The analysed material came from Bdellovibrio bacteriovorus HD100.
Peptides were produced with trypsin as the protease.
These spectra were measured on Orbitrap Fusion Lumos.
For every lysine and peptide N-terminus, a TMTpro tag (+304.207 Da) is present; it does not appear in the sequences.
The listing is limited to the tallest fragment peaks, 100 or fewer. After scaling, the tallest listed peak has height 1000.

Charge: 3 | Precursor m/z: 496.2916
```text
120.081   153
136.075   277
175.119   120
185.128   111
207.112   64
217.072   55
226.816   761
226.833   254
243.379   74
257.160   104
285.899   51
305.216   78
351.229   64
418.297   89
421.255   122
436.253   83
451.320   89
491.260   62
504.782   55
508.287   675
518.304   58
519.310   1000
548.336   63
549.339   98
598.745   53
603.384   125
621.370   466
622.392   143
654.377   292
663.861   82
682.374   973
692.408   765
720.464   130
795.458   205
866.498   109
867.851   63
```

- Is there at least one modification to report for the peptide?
  The answer is no.

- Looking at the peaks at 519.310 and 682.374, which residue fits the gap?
  Taking the difference yields 163.064, in agreement with tyrosine (Y), residue mass 163.063.

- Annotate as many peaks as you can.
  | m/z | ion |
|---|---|
| 120.081 | Imm-F |
| 136.075 | Imm-Y |
| 175.119 | y1 |
| 185.128 | IA internal |
| 257.160 | y2-NH3 |
| 305.216 | cleaved tag |
| 421.255 | y3 |
| 491.260 | y4-NH3 |
| 508.287 | y4 |
| 519.310 | b2 |
| 621.370 | y5 |
| 654.377 | a3 |
| 682.374 | b3 |
| 692.408 | y6 |
| 795.458 | b4 |
| 866.498 | b5 |

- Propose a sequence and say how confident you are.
  VDYIALSFVR [0.99]

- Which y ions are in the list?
  y1, y3, y4, y5 and y6.